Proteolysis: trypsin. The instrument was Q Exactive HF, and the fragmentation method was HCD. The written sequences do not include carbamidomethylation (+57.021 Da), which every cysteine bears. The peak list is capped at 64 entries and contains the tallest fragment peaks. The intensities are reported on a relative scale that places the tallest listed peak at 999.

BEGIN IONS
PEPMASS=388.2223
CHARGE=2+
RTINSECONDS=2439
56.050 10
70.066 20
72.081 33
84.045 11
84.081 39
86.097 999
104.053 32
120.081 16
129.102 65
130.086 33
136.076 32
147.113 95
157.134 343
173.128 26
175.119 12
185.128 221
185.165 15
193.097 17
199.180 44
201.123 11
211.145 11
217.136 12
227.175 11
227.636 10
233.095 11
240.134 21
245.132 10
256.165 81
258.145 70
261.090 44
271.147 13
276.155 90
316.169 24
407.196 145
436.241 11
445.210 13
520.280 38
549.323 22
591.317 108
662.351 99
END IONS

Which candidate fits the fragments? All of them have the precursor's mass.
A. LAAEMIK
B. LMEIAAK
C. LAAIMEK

Answer: C
The number of matched b and y ions is 6 for A, 3 for B and 8 for C.

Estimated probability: 99%
Ion assignments: y1 147.113; y2 276.155; y3 407.196; y4 520.280; y5 591.317; y6 662.351; b2 185.128; b3 256.165; y1-H2O 129.102; y1-NH3 130.086; y2-H2O 258.145; a2 157.134; internal IM-CO 217.136; internal ME-CO 233.095; internal IM 245.132; internal ME 261.090; internal AIM 316.169; internal AIME 445.210; immonium E-H2O 84.045; immonium K-NH3 84.081; immonium L/I 86.097; immonium M 104.053